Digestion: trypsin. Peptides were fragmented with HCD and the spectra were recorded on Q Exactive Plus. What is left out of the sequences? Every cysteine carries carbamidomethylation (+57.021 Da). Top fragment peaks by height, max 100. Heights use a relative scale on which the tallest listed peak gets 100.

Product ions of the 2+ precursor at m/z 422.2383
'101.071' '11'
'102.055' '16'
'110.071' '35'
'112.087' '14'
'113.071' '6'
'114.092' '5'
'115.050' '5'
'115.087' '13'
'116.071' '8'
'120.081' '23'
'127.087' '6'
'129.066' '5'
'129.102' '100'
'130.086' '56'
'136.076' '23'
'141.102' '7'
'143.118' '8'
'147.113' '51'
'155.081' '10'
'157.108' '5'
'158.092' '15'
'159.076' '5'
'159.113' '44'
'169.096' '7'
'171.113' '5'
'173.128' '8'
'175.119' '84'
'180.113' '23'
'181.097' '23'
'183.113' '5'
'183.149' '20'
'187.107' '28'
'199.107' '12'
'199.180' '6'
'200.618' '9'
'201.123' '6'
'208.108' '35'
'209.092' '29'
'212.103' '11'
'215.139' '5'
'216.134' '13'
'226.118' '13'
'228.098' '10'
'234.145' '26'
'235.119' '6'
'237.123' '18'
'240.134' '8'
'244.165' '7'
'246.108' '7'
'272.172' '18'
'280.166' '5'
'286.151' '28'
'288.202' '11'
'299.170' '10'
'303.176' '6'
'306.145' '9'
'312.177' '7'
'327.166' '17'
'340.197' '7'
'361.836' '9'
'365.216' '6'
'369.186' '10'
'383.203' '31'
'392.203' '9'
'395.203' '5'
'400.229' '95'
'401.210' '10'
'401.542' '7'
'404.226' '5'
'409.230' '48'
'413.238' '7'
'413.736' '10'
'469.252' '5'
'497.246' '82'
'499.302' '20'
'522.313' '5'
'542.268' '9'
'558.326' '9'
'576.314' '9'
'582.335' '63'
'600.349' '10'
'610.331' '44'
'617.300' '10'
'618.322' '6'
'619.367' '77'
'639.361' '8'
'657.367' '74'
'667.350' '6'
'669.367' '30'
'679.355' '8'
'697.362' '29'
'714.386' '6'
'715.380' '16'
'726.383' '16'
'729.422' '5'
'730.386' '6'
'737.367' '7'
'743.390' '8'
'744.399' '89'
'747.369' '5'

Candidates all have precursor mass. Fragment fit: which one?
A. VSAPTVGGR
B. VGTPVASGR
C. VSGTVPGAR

C, namely VSGTVPGAR. Matched ions (b and y): 5 for A, 3 for B and 9 for C.

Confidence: 0.99
Peak assignments:
400.229	y4
744.399	y8
175.119	y1
657.367	y7
582.335	y6-H2O
159.113	a2
383.203	y4-NH3
286.151	y3-NH3
187.107	b2
499.302	y5
327.166	b4-H2O
726.383	y8-H2O
158.092	y1-NH3
112.087	R-NH3 immonium
226.118	b3-H2O
216.134	a3
600.349	y6
228.098	int. SGT-H2O
200.618	y4^2
639.361	y7-H2O
169.096	b2-H2O
246.108	int. SGT
303.176	y3
157.108	y1-H2O